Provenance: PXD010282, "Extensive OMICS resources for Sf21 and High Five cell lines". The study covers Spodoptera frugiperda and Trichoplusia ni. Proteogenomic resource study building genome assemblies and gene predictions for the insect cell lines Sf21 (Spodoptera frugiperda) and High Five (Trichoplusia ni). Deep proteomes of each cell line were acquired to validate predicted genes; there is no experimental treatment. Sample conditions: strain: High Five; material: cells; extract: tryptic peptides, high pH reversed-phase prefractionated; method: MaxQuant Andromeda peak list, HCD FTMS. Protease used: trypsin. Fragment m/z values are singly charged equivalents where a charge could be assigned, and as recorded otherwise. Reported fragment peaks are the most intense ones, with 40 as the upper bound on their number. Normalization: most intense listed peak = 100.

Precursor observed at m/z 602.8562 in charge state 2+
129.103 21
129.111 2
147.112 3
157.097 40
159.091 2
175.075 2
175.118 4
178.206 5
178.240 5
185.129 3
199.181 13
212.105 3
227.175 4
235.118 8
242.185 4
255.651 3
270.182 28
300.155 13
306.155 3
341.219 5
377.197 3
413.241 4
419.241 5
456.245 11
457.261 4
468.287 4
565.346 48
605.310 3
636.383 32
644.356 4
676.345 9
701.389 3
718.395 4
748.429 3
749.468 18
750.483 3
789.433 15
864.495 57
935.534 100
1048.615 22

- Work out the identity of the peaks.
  {"y1 +K": 147.112, "y5": 565.346, "y6 +A": 636.383, "y7 +I": 749.468, "y8 +D": 864.495, "y9 +A": 935.534, "y10 +I": 1048.615, "b1 +[+43.0058]-L": 157.097, "b2 +I": 270.182, "b3 +A": 341.219, "b4 +D": 456.245, "a1": 129.103, "a2": 242.185, "int IA": 185.129, "int PH": 235.118, "int IAD": 300.155, "int APH": 306.155, "int IADI": 413.241, "int IAPH": 419.241}

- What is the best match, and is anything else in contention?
  [+43.0058]-LIADIAPHAIK
Posterior probability: 85%
Other candidates: none of these, probability 15%

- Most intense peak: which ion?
  m/z 935.534: y9, the last 9 residues (ADIAPHAIK), charge 1+.

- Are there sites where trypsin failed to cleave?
  None were missed.